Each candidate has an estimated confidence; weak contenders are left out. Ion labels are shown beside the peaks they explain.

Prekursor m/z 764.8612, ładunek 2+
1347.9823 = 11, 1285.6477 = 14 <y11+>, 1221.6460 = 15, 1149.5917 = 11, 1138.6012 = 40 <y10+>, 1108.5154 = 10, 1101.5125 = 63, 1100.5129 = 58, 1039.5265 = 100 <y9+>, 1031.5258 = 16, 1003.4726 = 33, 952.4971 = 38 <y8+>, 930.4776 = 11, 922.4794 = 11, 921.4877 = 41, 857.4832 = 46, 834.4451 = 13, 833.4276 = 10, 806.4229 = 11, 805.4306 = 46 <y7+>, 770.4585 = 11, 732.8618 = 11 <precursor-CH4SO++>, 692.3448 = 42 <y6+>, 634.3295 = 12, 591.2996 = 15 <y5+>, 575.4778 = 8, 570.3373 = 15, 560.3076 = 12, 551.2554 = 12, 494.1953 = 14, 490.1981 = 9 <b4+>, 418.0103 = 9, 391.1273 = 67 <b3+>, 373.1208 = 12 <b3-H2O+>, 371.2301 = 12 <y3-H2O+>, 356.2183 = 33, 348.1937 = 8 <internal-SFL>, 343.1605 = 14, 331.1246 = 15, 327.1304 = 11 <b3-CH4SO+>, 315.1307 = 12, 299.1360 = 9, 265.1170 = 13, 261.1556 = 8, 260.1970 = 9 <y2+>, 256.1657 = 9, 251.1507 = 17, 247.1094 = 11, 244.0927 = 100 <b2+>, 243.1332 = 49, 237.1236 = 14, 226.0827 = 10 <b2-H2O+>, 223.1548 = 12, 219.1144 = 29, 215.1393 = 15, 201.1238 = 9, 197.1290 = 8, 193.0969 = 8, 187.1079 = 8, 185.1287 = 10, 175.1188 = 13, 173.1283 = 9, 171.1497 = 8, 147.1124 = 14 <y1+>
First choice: DQM[Oxidation]VSFLTSDEIK, high
PTMs: oxidation on M3; Chemical formula: C65H105N15O25S; Calculated mass: 1527.7127 Da; Protein's organism: Bdellovibrio bacteriovorus; Precursor neutral mass: 1527.708 Da; Order not shown by the fragments: D1-Q2, S9-E11

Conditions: Recorded for this sample: organism: Bdellovibrio bacteriovorus; material: cells; extract: whole cell extract; method: Q Exactive, HCD, 120 min gradient. Enzyme used for proteolysis: trypsin. Acquired with HCD fragmentation.